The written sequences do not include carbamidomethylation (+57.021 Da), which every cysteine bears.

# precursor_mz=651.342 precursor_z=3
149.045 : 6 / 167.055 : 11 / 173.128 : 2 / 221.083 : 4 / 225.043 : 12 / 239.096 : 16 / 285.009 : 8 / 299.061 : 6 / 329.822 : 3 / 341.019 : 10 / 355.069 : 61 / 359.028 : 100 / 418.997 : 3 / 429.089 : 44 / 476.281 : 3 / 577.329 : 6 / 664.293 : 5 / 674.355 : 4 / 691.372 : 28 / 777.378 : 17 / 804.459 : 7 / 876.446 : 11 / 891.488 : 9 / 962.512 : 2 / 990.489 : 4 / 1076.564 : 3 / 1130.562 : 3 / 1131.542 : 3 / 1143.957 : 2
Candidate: KGSFEDIVNASINTTLSR
Reliability: 99%
Other possibilities: none
PTMs: none
Bond coverage: 9 of 17
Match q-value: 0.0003
Residues the ladder does not order: K1-D6, T15-R18
Assignments: 476.281 -> y4+, 577.329 -> y5+, 664.293 -> b6+, 691.372 -> y6+, 777.378 -> b7+, 804.459 -> y7+, 876.446 -> b8+, 891.488 -> y8+, 990.489 -> b9+, 1076.564 -> y10+, 1131.542 -> b11-NH3+

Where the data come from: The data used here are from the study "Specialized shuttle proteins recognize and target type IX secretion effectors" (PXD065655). Sample organism: Flavobacterium johnsoniae. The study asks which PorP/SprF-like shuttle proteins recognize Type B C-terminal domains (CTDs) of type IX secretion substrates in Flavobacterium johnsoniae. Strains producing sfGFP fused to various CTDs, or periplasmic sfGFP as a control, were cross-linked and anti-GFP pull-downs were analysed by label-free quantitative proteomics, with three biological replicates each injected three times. Experimental condition: strain: CJ1827 (streptomycin-resistant derivative of ATCC 17061); material: cell lysate; medium: Casitone Yeast Extract (CYE); extract: anti-GFP co-immunoprecipitation after DSSO cross-linking. Peptides were produced with trypsin as the protease. Mass spectrometer: Q Exactive Plus. Fragments with a clear isotope pattern were recalculated as singly charged ions.